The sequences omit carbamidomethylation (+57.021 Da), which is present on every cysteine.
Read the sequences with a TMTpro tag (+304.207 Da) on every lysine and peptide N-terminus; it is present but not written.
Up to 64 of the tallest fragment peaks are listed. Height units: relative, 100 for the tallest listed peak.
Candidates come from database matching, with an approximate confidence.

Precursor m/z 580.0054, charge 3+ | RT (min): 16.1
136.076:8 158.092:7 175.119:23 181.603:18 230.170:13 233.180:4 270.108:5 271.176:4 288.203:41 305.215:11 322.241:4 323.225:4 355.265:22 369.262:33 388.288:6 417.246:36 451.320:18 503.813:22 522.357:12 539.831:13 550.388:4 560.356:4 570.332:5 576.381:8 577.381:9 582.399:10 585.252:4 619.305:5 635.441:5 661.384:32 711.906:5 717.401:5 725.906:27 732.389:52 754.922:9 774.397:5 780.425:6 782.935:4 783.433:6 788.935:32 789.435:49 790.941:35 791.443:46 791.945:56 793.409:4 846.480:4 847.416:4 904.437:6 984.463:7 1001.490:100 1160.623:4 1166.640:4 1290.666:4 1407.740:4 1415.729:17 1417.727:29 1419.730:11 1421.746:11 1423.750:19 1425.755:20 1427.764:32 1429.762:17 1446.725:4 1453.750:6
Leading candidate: KPGDLSDELR (confidence 99%)
Formula: C63[13C]14H130N16[15N]4O24 | Theoretical neutral mass: 1736.9918 Da | Intensity explained: 41% | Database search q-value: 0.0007 | Source protein: Splicing factor 3B subunit 2 (Sf3b2, Q3UJB0)
Annotated peaks:
- 158.09: y1-NH3
- 175.12: y1
- 270.11: internal PGD
- 271.18: y2-NH3
- 288.20: y2
- 305.22: intact tag
- 369.26: b1++
- 417.25: y3
- 503.81: b4++
- 560.36: b5++
- 585.25: internal PGDLSD
- 619.31: y5
- 661.38: b7++
- 725.91: b8++
- 732.39: y6
- 847.42: y7
- 904.44: y8
- 984.46: y9-NH3
- 1001.49: y9

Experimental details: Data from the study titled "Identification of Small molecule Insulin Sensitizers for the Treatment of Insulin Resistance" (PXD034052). The sample derives from Mus musculus. Sample details: multiplex: pooled TMTpro-16plex channels of mixed experimental conditions. Enzyme used for proteolysis: trypsin. Setup: Orbitrap Eclipse, HCD.